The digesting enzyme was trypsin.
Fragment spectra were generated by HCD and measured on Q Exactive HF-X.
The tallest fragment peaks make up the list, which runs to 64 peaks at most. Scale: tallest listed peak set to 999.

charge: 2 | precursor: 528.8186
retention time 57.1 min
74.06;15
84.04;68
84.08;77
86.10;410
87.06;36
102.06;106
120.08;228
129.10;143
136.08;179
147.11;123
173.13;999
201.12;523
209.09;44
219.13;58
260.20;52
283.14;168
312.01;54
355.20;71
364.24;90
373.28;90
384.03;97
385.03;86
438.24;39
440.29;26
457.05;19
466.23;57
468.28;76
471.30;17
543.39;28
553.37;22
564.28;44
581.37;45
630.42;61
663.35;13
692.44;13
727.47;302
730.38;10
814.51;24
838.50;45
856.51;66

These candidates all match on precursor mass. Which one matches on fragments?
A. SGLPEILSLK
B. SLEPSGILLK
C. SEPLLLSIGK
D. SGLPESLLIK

Candidate B. Match counts for b and y ions: 3 for A, 9 for B, 2 for C and 4 for D.

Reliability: almost certain, 99%
Annotation: 84.04 (E-H2O immonium) | 84.08 (K-NH3 immonium) | 86.10 (L/I immonium) | 102.06 (E immonium) | 129.10 (y1-H2O) | 147.11 (y1) | 173.13 (a2) | 201.12 (b2) | 260.20 (y2) | 355.20 (internal PSGI) | 364.24 (y7^2) | 373.28 (y3) | 468.28 (internal PSGIL) | 543.39 (y5) | 581.37 (internal PSGILL) | 630.42 (y6) | 727.47 (y7) | 838.50 (y8-H2O) | 856.51 (y8)